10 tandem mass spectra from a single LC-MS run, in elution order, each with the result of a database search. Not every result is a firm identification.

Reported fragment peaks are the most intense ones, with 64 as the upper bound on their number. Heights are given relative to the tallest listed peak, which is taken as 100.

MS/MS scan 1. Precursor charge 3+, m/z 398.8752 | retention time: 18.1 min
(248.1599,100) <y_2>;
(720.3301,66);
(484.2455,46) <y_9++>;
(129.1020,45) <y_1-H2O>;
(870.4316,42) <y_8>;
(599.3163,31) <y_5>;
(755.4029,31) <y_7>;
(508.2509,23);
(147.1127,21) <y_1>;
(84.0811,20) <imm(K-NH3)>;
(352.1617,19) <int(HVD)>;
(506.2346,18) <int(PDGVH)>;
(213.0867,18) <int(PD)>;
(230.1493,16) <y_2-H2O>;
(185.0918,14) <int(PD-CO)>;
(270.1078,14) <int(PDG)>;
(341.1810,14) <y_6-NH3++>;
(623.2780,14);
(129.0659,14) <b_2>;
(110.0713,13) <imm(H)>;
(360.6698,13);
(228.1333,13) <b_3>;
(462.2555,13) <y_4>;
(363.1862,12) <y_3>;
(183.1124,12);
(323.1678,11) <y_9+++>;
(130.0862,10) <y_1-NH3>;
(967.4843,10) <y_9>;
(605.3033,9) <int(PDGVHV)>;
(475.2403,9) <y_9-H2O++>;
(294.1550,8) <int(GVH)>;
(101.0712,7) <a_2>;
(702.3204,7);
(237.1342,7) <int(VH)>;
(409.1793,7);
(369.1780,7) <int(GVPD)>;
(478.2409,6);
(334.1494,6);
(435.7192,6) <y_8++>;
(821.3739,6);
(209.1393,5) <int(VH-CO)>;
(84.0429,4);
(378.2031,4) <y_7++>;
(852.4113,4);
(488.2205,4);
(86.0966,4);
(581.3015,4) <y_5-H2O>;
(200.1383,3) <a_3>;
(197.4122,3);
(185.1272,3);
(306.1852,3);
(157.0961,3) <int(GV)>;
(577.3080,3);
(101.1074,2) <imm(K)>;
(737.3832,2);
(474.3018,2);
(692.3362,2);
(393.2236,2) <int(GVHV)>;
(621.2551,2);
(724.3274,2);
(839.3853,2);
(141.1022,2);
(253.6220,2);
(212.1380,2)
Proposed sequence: AGVPDGVHVDTK
Probability: 99%
Modifications: none | Chemical formula: C51H83N15O18 | Precursor mass error: -0.2 ppm | Share of listed intensity explained: 75% | Cleavages seen: 9 of 11 | Precursor neutral mass: 1193.604 Da

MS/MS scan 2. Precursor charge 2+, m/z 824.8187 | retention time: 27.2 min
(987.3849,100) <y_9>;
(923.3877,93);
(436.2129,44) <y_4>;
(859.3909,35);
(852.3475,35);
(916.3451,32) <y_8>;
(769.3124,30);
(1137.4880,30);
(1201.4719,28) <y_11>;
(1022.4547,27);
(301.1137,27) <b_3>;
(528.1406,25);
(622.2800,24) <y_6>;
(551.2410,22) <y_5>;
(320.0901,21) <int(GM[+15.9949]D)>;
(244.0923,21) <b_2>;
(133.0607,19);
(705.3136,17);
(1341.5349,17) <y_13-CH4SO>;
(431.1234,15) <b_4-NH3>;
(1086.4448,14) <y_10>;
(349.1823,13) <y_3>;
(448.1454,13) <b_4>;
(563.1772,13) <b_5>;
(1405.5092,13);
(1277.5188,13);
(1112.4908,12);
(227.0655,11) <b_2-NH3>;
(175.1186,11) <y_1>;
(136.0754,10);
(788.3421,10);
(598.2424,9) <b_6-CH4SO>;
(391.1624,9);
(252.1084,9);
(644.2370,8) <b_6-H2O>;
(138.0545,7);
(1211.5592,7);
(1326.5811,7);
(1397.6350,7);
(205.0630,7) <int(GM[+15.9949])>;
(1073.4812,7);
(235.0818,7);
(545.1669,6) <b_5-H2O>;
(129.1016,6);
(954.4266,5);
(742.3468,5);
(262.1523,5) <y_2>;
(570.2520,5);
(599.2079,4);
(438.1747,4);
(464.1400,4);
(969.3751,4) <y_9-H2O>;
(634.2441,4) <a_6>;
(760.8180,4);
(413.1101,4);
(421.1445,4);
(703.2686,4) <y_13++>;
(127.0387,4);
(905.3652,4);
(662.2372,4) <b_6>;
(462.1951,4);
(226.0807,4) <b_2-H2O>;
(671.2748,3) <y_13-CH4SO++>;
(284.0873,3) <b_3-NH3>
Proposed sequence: DQGM[+15.9949]DVAMM[+31.9898]ADSSSR
Probability: 45%
Lower-ranked matches: DQGM[+15.9949]DVAM[+31.9898]MADSSSR (prob. 45%)
Precursor neutral mass: 1647.623 Da

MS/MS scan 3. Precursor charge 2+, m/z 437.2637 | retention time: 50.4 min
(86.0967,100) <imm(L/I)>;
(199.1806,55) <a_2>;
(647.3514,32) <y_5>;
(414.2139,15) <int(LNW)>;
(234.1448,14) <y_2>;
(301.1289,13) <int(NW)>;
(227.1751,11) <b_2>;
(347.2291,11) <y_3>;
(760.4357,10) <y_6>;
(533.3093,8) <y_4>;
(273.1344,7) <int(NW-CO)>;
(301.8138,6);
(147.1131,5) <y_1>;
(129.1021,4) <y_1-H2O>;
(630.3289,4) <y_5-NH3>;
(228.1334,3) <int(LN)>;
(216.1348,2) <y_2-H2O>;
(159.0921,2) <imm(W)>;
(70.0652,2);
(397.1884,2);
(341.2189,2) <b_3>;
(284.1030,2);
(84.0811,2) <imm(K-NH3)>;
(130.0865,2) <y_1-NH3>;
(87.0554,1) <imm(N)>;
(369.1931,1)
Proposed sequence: LLNWLSK
Probability: 99%
Modifications: none | Chemical formula: C42H68N10O10 | Precursor mass error: +1.0 ppm | Share of listed intensity explained: 96% | Cleavages seen: 6 of 6 | Precursor neutral mass: 872.513 Da

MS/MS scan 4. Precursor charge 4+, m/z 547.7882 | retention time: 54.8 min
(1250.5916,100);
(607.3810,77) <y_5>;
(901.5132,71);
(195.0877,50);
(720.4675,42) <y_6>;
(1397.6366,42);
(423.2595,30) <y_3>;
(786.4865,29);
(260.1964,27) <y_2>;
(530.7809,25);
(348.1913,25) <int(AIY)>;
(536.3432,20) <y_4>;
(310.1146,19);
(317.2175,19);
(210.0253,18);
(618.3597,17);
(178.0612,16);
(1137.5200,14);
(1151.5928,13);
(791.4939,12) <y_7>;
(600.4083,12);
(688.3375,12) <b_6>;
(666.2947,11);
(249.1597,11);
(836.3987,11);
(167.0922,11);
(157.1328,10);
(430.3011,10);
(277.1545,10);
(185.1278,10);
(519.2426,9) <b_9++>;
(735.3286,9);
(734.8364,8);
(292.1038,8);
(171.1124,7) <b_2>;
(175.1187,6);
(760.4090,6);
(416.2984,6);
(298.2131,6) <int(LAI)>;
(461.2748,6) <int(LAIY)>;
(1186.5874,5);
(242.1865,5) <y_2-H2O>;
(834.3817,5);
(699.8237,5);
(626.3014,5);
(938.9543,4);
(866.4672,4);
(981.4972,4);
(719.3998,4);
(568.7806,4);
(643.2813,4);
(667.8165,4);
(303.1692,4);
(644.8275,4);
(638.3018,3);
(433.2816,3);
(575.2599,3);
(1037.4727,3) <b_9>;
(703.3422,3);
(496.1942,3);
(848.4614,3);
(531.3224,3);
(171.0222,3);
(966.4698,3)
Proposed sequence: LGDM[+15.9949]VRPHDIN[+0.9840]MALAIYLK via the M+1 peak
Probability: 90%
Modifications: oxidation on M4 and deamidation on N11 | Chemical formula: C97H159N25O28S2 | Share of listed intensity explained: 30% | Cleavages seen: 9 of 18 | Precursor neutral mass: 2187.124 Da (M+1 peak)

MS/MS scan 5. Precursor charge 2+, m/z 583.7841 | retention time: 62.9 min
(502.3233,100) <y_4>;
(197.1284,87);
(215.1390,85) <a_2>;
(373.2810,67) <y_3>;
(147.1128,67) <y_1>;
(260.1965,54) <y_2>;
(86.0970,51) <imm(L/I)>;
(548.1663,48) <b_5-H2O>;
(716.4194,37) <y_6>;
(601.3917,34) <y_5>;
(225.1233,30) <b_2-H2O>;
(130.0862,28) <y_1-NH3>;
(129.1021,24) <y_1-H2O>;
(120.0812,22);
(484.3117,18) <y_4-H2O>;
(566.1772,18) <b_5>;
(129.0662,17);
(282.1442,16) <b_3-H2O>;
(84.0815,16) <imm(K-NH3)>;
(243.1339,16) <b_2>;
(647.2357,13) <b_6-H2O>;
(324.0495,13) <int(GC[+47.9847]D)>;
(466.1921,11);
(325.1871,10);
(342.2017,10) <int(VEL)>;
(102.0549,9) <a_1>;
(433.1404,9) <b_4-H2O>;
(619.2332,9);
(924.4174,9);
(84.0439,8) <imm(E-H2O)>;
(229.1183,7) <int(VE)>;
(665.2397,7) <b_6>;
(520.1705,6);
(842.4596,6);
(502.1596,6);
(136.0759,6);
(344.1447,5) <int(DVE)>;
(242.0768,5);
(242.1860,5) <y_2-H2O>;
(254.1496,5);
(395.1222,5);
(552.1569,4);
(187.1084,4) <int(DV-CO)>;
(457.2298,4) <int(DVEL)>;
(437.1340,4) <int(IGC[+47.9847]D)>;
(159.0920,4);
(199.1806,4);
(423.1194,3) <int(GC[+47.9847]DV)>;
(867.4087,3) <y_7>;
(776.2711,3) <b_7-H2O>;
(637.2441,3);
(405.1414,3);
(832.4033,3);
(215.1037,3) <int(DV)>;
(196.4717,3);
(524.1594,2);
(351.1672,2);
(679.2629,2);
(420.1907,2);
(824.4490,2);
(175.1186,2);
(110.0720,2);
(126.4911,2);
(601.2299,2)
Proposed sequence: EIGC[+47.9847]DVELLK
Probability: 90%
Modifications: trioxidation on C4 | Chemical formula: C48H83N11O20S | Precursor mass error: -0.0 ppm | Share of listed intensity explained: 77% | Cleavages seen: 8 of 9 | Precursor neutral mass: 1165.554 Da

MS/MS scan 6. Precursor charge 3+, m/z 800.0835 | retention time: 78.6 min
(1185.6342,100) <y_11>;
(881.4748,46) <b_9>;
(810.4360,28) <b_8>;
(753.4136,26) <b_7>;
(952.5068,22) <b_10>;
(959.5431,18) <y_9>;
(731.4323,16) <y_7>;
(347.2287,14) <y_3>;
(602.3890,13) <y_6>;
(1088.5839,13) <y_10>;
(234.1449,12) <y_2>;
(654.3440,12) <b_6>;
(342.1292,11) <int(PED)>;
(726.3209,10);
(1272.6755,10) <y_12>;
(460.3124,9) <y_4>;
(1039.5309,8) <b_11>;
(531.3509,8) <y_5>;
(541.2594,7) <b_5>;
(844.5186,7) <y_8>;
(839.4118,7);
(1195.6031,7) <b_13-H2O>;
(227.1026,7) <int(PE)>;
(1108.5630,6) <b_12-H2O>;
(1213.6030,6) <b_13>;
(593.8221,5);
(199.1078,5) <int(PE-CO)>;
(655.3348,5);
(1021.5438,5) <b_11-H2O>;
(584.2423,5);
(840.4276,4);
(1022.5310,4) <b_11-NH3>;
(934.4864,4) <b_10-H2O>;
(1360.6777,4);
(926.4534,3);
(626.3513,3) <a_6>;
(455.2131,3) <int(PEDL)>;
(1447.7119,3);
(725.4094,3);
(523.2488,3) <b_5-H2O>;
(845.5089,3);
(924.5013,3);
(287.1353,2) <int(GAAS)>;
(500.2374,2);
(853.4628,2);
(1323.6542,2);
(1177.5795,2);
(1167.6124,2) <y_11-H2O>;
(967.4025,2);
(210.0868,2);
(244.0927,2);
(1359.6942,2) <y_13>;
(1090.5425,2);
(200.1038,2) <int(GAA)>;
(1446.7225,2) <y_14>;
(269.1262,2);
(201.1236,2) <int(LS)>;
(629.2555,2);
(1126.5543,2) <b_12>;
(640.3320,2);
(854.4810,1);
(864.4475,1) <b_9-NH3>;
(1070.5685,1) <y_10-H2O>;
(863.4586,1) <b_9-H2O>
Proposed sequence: [-18.0106]-EATKEIVGAASSSPEDLEAAILSK
Probability: 70%
Precursor neutral mass: 2397.229 Da

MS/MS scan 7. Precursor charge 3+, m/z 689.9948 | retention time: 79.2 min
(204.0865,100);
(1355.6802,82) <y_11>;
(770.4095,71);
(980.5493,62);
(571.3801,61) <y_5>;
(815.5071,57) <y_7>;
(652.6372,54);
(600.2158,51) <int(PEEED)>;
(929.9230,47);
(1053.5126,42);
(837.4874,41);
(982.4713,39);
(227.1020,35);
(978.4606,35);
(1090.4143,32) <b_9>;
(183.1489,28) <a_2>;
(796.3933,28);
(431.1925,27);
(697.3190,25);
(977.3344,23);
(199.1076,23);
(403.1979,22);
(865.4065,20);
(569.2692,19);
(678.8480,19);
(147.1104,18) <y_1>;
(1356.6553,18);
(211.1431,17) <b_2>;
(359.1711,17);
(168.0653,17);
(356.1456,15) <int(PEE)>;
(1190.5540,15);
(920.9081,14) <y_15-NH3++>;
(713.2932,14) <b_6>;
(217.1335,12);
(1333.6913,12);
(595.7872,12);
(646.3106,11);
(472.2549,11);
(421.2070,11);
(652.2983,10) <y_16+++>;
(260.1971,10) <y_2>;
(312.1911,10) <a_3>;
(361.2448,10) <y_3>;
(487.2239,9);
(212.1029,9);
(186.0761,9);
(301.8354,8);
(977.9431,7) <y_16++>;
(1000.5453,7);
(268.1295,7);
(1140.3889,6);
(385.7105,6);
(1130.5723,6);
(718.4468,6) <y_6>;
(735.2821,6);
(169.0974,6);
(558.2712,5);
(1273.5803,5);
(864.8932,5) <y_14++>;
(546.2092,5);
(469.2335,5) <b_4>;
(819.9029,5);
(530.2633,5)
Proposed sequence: LPEEEDPEEYPFPLTLK with a sodium ion in place of a proton (+21.982 Da) (unlocalised)
Probability: 90%
Precursor neutral mass: 2066.963 Da

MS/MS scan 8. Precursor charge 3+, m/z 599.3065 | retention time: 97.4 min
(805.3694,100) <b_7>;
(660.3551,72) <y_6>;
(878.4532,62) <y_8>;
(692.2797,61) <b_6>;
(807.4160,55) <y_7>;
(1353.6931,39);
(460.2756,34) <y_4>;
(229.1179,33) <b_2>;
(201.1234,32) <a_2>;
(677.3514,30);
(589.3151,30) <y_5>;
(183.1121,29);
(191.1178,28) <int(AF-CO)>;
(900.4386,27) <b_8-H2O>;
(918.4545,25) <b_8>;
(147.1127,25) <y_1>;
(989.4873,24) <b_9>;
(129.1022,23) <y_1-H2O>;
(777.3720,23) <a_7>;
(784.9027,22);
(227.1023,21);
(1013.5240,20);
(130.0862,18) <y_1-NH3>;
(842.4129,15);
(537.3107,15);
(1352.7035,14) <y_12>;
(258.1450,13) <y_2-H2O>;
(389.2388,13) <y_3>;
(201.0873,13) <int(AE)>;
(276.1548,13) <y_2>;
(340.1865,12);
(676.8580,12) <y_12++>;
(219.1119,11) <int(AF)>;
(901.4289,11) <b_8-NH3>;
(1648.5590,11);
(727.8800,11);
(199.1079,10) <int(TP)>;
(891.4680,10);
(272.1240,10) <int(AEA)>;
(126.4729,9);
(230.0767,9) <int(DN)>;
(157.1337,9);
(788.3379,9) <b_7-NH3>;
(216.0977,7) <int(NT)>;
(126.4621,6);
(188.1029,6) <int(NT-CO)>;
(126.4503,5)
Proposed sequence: LDNTPELIAFAEALEK and a sodium ion in place of a proton (+21.982 Da), position not fixed by the fragments
Probability: 90%
Precursor neutral mass: 1794.898 Da

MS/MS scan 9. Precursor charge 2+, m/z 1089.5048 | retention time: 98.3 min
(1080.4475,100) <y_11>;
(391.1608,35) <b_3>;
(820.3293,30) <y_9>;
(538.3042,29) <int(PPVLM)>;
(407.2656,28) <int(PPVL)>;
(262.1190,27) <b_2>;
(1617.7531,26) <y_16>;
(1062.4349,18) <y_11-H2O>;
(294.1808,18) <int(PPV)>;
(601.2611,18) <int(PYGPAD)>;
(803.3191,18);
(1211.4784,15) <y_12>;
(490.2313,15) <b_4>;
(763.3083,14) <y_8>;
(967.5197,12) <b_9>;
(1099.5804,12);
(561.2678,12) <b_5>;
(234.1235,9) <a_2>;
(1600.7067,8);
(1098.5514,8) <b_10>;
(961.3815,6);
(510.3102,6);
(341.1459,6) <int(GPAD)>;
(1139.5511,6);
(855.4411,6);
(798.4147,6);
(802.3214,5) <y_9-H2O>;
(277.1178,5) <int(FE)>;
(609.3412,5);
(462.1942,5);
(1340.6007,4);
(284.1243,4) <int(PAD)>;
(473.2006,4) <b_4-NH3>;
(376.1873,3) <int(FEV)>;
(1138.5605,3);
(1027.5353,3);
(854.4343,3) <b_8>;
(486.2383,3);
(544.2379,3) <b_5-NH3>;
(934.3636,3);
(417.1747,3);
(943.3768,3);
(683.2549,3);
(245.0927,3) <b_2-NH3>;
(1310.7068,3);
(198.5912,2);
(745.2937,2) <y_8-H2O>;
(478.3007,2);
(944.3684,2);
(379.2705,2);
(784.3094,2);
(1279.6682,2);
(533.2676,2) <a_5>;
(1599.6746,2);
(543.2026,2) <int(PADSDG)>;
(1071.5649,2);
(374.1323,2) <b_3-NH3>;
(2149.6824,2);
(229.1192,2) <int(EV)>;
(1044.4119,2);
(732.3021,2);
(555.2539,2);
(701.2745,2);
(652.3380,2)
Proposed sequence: NFEVAPPVLMPYGPADSDGTT
Probability: 90%
Modifications: none | Chemical formula: C97H144N22O33S | Precursor mass error: -1.7 ppm | Share of listed intensity explained: 78% | Cleavages seen: 9 of 20 | Precursor neutral mass: 2176.995 Da

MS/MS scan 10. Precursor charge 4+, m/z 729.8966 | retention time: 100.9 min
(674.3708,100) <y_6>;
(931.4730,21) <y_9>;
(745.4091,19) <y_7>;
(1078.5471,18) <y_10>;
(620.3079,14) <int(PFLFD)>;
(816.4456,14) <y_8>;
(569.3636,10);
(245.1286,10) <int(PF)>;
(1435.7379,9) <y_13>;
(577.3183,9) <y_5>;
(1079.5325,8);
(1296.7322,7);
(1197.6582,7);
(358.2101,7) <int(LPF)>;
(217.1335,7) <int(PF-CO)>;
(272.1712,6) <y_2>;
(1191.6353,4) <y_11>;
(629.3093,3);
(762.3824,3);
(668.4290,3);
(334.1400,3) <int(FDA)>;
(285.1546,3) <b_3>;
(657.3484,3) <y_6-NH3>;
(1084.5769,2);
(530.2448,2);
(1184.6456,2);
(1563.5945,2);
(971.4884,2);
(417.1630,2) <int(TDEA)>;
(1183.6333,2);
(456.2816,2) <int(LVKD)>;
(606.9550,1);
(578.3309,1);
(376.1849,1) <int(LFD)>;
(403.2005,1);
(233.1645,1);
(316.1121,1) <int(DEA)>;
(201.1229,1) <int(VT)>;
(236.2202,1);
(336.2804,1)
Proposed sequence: GQVTDEALVKDVLLPFLFDAAPPAHPR
Probability: 90%
Modifications: none | Chemical formula: C135H210N34O38 | Precursor mass error: +0.9 ppm | Share of listed intensity explained: 80% | Cleavages seen: 10 of 26 | Precursor neutral mass: 2915.557 Da

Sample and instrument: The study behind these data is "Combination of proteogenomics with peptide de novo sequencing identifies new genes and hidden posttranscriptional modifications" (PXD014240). Taxonomy: Sordaria macrospora. The sample: strain: R19027 (wild type); genotype: wild type; genome: PRJNA391581; material: mycelium; time: 7 days; medium: BMM liquid medium; method: trypsin digestion, pH 8. Proteolysis was carried out with trypsin.